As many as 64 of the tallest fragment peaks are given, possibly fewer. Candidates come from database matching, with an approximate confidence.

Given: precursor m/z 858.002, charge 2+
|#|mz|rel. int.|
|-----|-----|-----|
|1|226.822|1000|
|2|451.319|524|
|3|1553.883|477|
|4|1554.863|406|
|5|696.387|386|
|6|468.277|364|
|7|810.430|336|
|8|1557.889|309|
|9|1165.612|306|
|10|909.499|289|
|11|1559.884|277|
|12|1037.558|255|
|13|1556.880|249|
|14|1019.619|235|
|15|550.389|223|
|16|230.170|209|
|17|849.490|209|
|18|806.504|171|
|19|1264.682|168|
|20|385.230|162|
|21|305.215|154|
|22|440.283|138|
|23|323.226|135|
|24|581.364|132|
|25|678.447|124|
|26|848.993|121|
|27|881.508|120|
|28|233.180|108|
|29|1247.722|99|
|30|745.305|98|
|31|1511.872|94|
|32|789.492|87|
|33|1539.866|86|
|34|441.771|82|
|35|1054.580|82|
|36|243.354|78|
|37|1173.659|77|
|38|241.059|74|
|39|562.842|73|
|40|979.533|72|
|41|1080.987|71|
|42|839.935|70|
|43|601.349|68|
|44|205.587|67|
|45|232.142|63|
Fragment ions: {"451.319": "y1", "550.389": "y2", "678.447": "y3", "806.504": "y4", "1019.619": "y6", "1247.722": "y8", "468.277": "b1", "581.364": "b2", "696.387": "b3", "810.430": "b4", "909.499": "b5", "1037.558": "b6", "1165.612": "b7", "1264.682": "b8", "440.283": "a1", "881.508": "a5", "848.993": "prec-H2O^2", "849.490": "prec-NH3^2", "305.215": "tag ion"}
Putative IDs: {"[TMTpro]-YLDNVQQVK[TMTpro]": 0.99}
Chemical formula: C65[13C]14H129N15[15N]4O22; Calculated mass: 1713.9911 Da; Explained intensity: 49%; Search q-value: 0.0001; Protein match: DNA 3'-5' helicase (Bd3139, Q6MIL6); Location: 963-971; Species: Bdellovibrio bacteriovorus; Observed mass: 1713.989 Da; Order not shown by the fragments: none

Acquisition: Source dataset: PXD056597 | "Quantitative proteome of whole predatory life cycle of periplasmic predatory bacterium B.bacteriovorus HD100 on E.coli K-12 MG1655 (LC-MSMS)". The sample is from Bdellovibrio bacteriovorus HD100. Cell pellets boiled in SDS/DTT, SP3 cleanup, trypsin digestion, TMTpro 18-plex labelling with pooled reference, high-pH reversed-phase prefractionation into 9 pools, nano-LC C18 DDA on Orbitrap with HCD. Sample details: strain: HD100 and K-12 MG1655; material: cell pellet; genotype: wild type; medium: Ca/HEPES buffer. enzyme=trypsin. Instrument: Orbitrap Fusion Lumos.